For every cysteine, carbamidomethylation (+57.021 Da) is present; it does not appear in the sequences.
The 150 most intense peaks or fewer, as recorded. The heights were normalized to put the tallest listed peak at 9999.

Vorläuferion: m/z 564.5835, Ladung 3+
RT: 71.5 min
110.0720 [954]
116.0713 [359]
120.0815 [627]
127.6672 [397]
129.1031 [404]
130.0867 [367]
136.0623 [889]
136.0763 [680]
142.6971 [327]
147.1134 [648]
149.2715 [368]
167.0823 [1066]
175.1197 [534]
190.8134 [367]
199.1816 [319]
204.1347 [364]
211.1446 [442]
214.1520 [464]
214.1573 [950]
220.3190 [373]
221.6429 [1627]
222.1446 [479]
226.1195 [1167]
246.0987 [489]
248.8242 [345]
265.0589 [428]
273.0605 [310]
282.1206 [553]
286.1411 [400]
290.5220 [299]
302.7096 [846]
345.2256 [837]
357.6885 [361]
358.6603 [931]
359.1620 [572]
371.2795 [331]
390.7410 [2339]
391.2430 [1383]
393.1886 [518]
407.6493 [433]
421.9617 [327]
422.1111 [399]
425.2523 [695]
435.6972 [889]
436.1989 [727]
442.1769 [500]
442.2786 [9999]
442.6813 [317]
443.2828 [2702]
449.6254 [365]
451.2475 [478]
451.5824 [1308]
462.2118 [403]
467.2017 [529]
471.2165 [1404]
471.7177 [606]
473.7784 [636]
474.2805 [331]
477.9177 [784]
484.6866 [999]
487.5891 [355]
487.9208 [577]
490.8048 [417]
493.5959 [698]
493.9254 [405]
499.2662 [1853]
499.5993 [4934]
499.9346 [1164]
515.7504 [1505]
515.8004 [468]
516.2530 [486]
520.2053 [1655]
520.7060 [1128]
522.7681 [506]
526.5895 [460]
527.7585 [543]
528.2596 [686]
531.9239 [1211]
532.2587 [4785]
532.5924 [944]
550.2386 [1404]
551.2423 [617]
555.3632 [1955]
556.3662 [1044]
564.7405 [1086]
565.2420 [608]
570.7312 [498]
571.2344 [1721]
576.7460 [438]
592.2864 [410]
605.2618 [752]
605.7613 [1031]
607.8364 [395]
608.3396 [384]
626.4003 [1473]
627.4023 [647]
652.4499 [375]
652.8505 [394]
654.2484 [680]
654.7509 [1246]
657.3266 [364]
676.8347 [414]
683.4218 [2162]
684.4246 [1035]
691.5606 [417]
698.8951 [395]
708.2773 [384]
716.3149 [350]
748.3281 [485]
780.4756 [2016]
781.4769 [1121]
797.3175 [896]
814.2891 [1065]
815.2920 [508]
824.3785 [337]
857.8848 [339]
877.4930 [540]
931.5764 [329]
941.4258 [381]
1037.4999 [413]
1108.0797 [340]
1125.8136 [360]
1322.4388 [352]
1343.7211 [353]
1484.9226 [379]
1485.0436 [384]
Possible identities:
- GSHGQT[+79.9663]PS[+79.9663]PGALPLGR | 99%
Modifications: phosphorylation on T6 and phosphorylation on S8; Elemental formula: C65H108N22O27P2; Calculated monoisotopic mass: 1690.7230 Da; Mass error: +3.4 ppm; Cleavages seen: 10 of 15; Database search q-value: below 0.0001; Source protein: Synapsin-1 (SYN1, P17600); Organism: Homo sapiens; Measured neutral mass: 1690.729 Da; Stretches of unproven order: G1-H3, G4-Q5, P7-S8, L14-G15
Assignments: 110.0720 [imm. H] | 175.1197 [y1] | 221.6429 [y4^2] | 222.1446 [y4^2 M+1] | 226.1195 [PGA internal] | 282.1206 [b3] | 345.2256 [y3] | 390.7410 [y8^2] | 391.2430 [y8^2 M+1] | 407.6493 [b8-98^2] | 425.2523 [y4-17] | 442.2786 [y4] | 443.2828 [y4 M+1] | 467.2017 [b5] | 473.7784 [y10-98^2] | 474.2805 [y10-98^2 M+1] | 484.6866 [b10-98^2] | 520.2053 [b11-98^2] | 520.7060 [b11-98^2 M+1] | 522.7681 [y10^2] | 531.9239 [prec-98^3] | 550.2386 [b6-98] | 551.2423 [b6-98 M+1] | 555.3632 [y5] | 556.3662 [y5 M+1] | 576.7460 [b12-98^2] | 626.4003 [y6] | 627.4023 [y6 M+1] | 683.4218 [y7] | 684.4246 [y7 M+1] | 780.4756 [y8] | 781.4769 [y8 M+1] | 814.2891 [b8-98] | 815.2920 [b8-98 M+1]

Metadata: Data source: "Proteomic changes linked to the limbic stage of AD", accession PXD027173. Organism of origin: Homo sapiens. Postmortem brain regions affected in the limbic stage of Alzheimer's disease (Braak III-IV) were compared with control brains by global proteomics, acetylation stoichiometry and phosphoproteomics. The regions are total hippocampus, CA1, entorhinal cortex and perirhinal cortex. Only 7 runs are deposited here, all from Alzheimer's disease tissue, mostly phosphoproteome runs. Sample conditions: material: brain tissue, perirhinal cortex; clinical group: Alzheimer's disease (Braak stage III-IV); extract: Fe(III)-IMAC phosphopeptide enrichment. The proteins were cleaved with trypsin. For these measurements the instrument was Q Exactive HF and fragmentation was done by HCD.